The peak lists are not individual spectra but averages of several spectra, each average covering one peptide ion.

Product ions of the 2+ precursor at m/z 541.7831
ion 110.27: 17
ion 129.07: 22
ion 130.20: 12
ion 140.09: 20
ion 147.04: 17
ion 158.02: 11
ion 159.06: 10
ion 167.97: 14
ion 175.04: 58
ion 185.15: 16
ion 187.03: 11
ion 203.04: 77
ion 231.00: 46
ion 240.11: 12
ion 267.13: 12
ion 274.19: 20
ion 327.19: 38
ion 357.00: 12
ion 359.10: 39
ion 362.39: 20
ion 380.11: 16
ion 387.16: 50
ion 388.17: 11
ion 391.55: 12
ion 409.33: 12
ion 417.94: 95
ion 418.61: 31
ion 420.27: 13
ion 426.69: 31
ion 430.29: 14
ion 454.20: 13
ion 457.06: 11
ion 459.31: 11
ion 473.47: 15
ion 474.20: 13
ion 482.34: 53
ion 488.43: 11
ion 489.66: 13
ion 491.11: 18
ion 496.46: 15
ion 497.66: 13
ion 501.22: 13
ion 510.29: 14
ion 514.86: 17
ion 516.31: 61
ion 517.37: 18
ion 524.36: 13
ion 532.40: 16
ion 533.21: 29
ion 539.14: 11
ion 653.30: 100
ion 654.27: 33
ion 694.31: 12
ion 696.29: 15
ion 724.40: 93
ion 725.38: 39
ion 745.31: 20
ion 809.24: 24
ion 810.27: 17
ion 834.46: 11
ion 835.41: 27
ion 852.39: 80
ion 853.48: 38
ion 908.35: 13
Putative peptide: TEQAHELVR
Certainty: very strong, 99%
Modified residues: none
Explained intensity: 55%
Bonds covered: 7 of 8
Order not shown by the fragments: T1-E2
Fragment assignments: [(175.04, "y1"), (274.19, "y2"), (387.16, "y3"), (516.31, "y4"), (653.30, "y5"), (327.19, "y5²⁺"), (724.40, "y6"), (852.39, "y7"), (426.69, "y7²⁺"), (231.00, "b2"), (359.10, "b3"), (696.29, "b6"), (809.24, "b7"), (908.35, "b8"), (158.02, "y1-NH3"), (835.41, "y7-NH3"), (203.04, "a2"), (388.17, "y3 isotope"), (517.37, "y4 isotope"), (654.27, "y5 isotope"), (725.38, "y6 isotope"), (853.48, "y7 isotope")]

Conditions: The biological material was derived from Zea mays. Precursors were fragmented using HCD. Expect fragment mass errors of up to 0.5 m/z.